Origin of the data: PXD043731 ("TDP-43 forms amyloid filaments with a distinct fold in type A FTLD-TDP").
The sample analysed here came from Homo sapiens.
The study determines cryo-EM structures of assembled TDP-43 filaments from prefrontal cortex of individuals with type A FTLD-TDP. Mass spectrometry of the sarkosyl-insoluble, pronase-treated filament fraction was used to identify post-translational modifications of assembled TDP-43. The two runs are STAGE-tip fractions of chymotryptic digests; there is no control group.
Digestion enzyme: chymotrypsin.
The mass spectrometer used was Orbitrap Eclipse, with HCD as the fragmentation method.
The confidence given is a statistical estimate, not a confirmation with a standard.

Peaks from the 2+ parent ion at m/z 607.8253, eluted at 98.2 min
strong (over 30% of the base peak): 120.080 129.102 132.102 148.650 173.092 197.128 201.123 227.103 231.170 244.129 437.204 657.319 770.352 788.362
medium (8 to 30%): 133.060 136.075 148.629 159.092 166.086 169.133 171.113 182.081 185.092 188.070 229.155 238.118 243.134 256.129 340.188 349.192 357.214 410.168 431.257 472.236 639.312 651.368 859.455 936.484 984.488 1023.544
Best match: TAAIGGADMPVVI
Conf.: high
Modified residues: none | Formula: C53H91N13O17S | Theoretical neutral mass: 1213.6377 Da | Backbone bonds with an ion: 7 of 12 | From protein: NAD(P) transhydrogenase, mitochondrial (NNT, Q13423) | Protein positions: 823-835 | Taxon: Homo sapiens | Observed mass: 1213.636 Da | Cleavage: one end was not made by the enzyme | Residues whose order the peaks leave open: T1-A2, G5-D8, P10-V11
Fragment matches:
y1 132.102
b2 173.092
y2 231.170
b3 244.129
b4 357.214
b8-H2O 639.312
b8 657.319
b9-H2O 770.352
b9 788.362
b11 984.488